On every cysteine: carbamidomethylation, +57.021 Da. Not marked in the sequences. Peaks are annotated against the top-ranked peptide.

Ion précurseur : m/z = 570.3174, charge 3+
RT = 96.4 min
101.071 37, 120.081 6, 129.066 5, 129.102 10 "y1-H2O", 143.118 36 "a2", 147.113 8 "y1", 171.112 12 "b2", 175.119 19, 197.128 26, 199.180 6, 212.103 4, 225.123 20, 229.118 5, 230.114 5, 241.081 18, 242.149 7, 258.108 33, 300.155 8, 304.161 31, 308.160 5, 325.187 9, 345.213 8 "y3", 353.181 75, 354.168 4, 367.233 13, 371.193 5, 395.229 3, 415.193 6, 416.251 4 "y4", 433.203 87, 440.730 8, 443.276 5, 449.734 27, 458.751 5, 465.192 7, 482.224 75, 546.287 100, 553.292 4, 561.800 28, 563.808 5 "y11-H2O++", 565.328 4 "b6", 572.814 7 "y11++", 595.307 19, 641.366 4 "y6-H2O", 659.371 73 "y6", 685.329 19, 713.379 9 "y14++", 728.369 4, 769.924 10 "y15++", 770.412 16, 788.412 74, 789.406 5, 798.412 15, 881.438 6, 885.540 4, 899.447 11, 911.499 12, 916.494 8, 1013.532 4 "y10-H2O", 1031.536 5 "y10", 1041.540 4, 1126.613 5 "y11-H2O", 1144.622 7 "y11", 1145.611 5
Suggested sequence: GIID[Dehydrated]AILDGSIDKAPTK [85%]; something unlisted [15%]
Modifications: dehydration on D4
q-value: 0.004

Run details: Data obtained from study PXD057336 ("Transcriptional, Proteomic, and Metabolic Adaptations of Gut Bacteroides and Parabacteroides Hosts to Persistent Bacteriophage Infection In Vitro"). The digesting enzyme was trypsin. Fragment spectra were generated by HCD and measured on Orbitrap Exploris 480.